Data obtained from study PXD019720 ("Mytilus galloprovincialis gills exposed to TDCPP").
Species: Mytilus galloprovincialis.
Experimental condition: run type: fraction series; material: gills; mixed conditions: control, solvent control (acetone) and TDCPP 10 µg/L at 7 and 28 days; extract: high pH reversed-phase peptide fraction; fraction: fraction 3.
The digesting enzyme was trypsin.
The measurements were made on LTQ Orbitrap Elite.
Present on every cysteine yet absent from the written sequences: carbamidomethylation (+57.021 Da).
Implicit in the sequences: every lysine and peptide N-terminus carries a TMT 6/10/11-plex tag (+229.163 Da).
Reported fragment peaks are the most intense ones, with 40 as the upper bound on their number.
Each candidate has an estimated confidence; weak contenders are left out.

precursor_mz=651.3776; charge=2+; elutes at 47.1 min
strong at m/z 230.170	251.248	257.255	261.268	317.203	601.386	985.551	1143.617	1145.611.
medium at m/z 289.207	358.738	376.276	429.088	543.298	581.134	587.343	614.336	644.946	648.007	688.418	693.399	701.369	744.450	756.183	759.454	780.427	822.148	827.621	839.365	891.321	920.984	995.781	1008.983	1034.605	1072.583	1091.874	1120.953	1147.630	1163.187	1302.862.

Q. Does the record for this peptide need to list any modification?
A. No, none to report.

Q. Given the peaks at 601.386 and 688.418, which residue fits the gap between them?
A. Gap 87.032: serine (S), residue mass 87.032.

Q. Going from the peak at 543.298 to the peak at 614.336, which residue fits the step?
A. Here the gap is 71.038, a match for alanine (A) with its residue mass of 71.037.

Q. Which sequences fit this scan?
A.
- SPEASPQK (confidence 99%)

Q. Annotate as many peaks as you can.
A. 376.276 = y1; 601.386 = y3; 688.418 = y4; 759.454 = y5; 985.551 = y7; 317.203 = b1; 543.298 = b3; 614.336 = b4; 701.369 = b5; 289.207 = a1; 230.170 = whole tag

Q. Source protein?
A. STE20-like kinase (MGAL_10B065022, A0A8B6CCH4), residues 487 to 494.

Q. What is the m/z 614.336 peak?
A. That peak, m/z 614.336, is b4: the first 4 residues (SPEA), charge 1+.

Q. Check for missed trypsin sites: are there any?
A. Missed cleavages: none.

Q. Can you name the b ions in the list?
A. b1, b3, b4 and b5.